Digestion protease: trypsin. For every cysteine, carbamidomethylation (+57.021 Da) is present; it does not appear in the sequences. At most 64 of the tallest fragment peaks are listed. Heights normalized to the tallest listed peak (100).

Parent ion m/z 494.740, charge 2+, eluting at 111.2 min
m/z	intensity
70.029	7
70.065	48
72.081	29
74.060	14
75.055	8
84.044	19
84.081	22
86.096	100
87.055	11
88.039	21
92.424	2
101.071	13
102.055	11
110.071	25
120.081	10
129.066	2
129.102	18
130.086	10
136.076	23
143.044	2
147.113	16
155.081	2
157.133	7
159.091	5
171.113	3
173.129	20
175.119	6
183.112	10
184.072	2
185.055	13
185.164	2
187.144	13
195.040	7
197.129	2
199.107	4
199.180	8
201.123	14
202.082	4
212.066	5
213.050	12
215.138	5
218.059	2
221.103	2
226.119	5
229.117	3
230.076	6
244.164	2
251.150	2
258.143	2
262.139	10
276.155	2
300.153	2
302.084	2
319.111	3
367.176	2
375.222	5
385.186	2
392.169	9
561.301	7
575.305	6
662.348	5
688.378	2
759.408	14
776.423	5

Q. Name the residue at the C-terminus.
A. Lysine [K].

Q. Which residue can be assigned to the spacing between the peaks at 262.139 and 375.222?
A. The spacing comes out at 113.083. That corresponds to leucine or isoleucine (L/I), residue mass 113.084.

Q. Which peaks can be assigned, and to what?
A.
| m/z | ion |
|---|---|
| 147.113 | y1 |
| 262.139 | y2 |
| 375.222 | y3 |
| 561.301 | y4 |
| 662.348 | y5 |
| 759.408 | y6 |
| 230.076 | b2 |
| 129.102 | y1-H2O |
| 130.086 | y1-NH3 |
| 212.066 | b2-H2O |
| 213.050 | b2-NH3 |
| 88.039 | a1 |
| 202.082 | a2 |
| 171.113 | internal-PT-CO |
| 199.107 | internal-PT |
| 201.123 | internal-LD-CO |
| 229.117 | internal-LD |
| 367.176 | internal-PTW-H2O |
| 385.186 | internal-PTW |
| 70.065 | immonium P |
| 74.060 | immonium T |
| 84.081 | immonium K-NH3 |
| 86.096 | immonium L/I |
| 87.055 | immonium N |
| 159.091 | immonium W |

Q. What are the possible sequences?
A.
* DNPTWLDK | 99%

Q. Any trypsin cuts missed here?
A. Missed sites: 0.

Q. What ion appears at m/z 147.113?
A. That peak, m/z 147.113, is y1: the last residue (K), charge 1+.

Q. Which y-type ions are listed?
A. y1, y2, y3, y4, y5 and y6.